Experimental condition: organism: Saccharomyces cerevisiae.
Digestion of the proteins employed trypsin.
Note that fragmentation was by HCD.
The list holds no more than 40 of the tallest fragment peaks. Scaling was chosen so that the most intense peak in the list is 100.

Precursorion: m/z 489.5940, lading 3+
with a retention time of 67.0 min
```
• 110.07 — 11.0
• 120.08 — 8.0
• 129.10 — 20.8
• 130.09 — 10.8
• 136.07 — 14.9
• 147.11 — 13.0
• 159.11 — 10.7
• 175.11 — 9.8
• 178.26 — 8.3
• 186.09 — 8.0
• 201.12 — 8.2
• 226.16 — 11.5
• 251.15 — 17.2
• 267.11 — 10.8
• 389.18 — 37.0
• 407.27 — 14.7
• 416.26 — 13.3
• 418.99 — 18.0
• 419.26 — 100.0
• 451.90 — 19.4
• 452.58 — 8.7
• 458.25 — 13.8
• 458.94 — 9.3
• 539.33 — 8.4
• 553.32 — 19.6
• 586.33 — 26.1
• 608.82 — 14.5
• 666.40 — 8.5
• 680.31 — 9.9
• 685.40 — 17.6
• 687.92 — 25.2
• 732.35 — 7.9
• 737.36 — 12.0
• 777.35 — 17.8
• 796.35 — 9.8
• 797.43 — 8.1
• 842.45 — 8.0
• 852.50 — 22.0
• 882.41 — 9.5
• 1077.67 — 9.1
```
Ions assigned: y3 416.26 | y4 553.32 | y5 666.40 | y6 797.43 | y10(2+) 608.82 | y11(3+) 451.90 | b2 251.15 | Imm-H 110.07 | Imm-F 120.08
ID: IHGQSFMLHQIR, 90%
PTMs: none
Precursor mass error: -0.7 ppm
Intensity explained: 19%
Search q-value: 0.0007
Precursor neutral mass: 1465.760 Da
Residues whose order the peaks leave open: G3-F6, Q10-R12